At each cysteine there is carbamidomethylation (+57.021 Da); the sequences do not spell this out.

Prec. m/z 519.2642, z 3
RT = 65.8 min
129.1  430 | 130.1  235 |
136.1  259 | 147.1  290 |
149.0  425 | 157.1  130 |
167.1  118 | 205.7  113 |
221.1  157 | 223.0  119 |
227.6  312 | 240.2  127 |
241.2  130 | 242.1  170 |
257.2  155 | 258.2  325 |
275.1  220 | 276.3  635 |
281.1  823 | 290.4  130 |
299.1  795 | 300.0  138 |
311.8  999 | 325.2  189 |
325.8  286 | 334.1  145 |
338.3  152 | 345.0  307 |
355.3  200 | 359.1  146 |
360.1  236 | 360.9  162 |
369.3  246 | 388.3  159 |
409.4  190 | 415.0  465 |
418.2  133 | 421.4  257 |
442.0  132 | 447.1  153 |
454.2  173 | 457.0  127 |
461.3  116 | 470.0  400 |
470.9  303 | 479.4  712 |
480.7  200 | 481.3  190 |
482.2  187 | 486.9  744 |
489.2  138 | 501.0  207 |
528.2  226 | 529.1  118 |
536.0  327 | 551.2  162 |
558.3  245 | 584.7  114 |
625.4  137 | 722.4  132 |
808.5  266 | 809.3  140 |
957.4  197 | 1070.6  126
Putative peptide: T[+79.9663]RSHSVSYGLLQK, 90% or TRSHS[+79.9663]VSYGLLQK, 10%
Modifications: phosphorylation on T1 | Elemental formula: C64H107N20O23P | Monoisotopic mass: 1554.7556 Da | Measured neutral mass: 1554.771 Da
Assigned peaks (first sequence): y1-18 at 129.1, Y immonium at 136.1, y1 at 147.1, b2-98 at 240.2, y2-18 at 257.2, y2 at 275.1, b5-98^2 at 276.3, b5^2 at 325.2, b6-98^2 at 325.8, b2 at 338.3, b7-98^2 at 369.3, y3 at 388.3, b7-18^2 at 409.4, b7^2 at 418.2, y8^2 at 454.2, b9-98^2 at 479.4, p-98^3 at 486.9, b9^2 at 528.2, b10-98^2 at 536.0, b5-98 at 551.2, y5 at 558.3, b10^2 at 584.7, y7 at 808.5, y7+i at 809.3, b9-98 at 957.4, b10-98 at 1070.6

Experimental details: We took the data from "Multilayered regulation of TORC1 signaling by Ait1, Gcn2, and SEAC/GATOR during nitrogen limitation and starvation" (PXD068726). The origin of the sample is Saccharomyces cerevisiae. Proteins were proteolysed with trypsin. Recorded on Orbitrap Fusion Lumos. Expect fragment mass errors of up to 0.5 m/z.